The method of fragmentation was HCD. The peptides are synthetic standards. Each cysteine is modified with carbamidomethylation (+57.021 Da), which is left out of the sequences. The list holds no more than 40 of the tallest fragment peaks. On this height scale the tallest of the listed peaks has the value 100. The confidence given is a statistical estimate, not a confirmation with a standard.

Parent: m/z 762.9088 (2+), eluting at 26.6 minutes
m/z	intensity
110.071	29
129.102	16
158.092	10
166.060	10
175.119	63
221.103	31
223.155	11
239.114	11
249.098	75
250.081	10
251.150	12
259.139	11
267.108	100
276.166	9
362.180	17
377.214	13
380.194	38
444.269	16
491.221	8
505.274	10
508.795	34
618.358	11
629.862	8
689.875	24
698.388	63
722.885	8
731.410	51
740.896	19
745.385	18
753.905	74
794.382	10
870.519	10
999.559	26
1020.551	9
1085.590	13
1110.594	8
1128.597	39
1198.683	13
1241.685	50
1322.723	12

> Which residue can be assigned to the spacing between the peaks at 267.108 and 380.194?
The peaks are 113.086 apart, matching leucine or isoleucine (L/I) with residue mass 113.084.

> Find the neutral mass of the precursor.
It is 1523.803 Da, since (m/z − 1.00728) × 2 gives that value.

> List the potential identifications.
EHLEERLLQTTR (99%)

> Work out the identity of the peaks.
110.071 = imm(H), 158.092 = y(1)-NH3, 175.119 = y(1), 223.155 = internal HL-CO, 239.114 = a(2), 249.098 = b(2)-H2O, 251.150 = internal HL, 259.139 = y(2)-NH3, 267.108 = b(2), 276.166 = y(2), 362.180 = b(3)-H2O, 377.214 = y(3), 380.194 = b(3), 444.269 = y(7)^2, 491.221 = b(4)-H2O, 505.274 = y(4), 508.795 = y(8)^2, 618.358 = y(5), 629.862 = y(10)^2, 689.875 = y(11)-NH3^2, 698.388 = y(11)^2, 753.905 = prec-H2O^2, 794.382 = b(6), 870.519 = y(7)-NH3, 999.559 = y(8)-NH3, 1020.551 = b(8), 1128.597 = y(9)-NH3, 1241.685 = y(10)-NH3